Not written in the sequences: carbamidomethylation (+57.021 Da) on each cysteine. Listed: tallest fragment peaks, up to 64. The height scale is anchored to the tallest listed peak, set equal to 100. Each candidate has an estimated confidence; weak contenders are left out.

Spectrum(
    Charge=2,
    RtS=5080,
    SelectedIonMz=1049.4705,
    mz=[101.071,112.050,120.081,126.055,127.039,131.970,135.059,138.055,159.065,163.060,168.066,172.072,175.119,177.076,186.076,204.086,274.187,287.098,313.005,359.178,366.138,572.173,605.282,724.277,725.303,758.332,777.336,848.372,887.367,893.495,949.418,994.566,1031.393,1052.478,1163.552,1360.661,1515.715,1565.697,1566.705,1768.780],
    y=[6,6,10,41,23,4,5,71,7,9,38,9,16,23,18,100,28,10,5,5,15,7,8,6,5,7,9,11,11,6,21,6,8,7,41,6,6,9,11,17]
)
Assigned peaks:
y1+ 175.119
y2+ 274.187
y5+ 605.282
y7+ 777.336
y8+ 848.372
y9+ 949.418
y11+ 1163.552
b2+ 172.072
b3+ 287.098
imm Q 101.071
Sequences that fit:
  NGDIQM[+15.9949]M[+15.9949]IITTAGDESDVR: 99%
Formula: C83H140N24O35S2
Calculated monoisotopic mass: 2096.9354 Da
Bond coverage: 9 of 18
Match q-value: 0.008
Taxon: Chlorella vulgaris
Stretches of unproven order: N1-G2, I4-I8, I9-T10, G13-D14, E15-D17

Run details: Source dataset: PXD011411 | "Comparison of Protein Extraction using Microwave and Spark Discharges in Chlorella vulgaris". The sample under study is from Chlorella vulgaris. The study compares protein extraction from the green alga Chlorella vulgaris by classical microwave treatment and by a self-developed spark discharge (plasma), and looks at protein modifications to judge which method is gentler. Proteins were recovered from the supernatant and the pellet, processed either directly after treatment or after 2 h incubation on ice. Pellets bead-homogenised in TRIS/NaCl/TCEP buffer with CHAPS rinse; acetone precipitation, TCEP reduction, iodoacetamide alkylation, trypsin digestion, C18 stage-tip desalting; nano-LC reversed-phase C18 245 min gradient on Q Exactive, DDA Top10 HCD, label-free. Experimental condition: material: whole cells; treatment: spark discharge; extract: pellet; time: directly processed. Protease: trypsin. The measurements used Q Exactive as the mass spectrometer and HCD for fragmentation.